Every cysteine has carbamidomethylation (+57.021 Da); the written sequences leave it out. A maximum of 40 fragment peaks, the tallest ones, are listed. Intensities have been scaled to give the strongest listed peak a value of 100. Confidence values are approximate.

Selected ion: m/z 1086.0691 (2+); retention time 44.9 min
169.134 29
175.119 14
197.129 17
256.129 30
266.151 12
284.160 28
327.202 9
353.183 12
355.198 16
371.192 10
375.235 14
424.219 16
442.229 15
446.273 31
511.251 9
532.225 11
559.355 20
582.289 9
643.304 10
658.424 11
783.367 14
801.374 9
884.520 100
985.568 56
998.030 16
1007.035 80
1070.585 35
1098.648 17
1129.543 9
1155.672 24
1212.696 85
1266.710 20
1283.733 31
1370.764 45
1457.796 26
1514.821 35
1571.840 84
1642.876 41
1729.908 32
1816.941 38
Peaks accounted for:
ion	m/z
y1	175.119
y3	375.235
y4	446.273
y5	559.355
y6	658.424
y8	884.520
y9	985.568
y10	1098.648
y11	1155.672
y12	1212.696
y13	1283.733
y14	1370.764
y15	1457.796
y16	1514.821
y17	1571.840
y18	1642.876
y19	1729.908
y20	1816.941
y22++	1007.035
b3	256.129
b4	355.198
b5	442.229
b10	801.374
y13-NH3	1266.710
y22-H2O++	998.030
b5-H2O	424.219
b6-H2O	511.251
b7-H2O	582.289
b10-H2O	783.367
a4	327.202
internal PV-CO	169.134
internal PV	197.129
internal PVS-H2O	266.151
internal PVS	284.160
internal PVSS	371.192
Top hit: SAPVSSAGGSSAGGLTPEVIATVR 0.99
Modifications: none
Formula: C91H155N27O34
Calculated mass: 2170.1230 Da
Precursor error: +0.3 ppm
Cleavages seen: 20 of 23
Taxon: Synechocystis sp.
Measured neutral mass: 2170.124 Da

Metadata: The material is from Synechocystis sp. PCC 6803 substr. GT-I. Sample details: strain: PCC 6803 substrain GT-I; material: cells; medium: BG-11; setting: turbidostat photobioreactor, artificial day-night light regime, 7% CO2. Digestion: trypsin. Fragmentation: HCD; instrument: Q Exactive HF.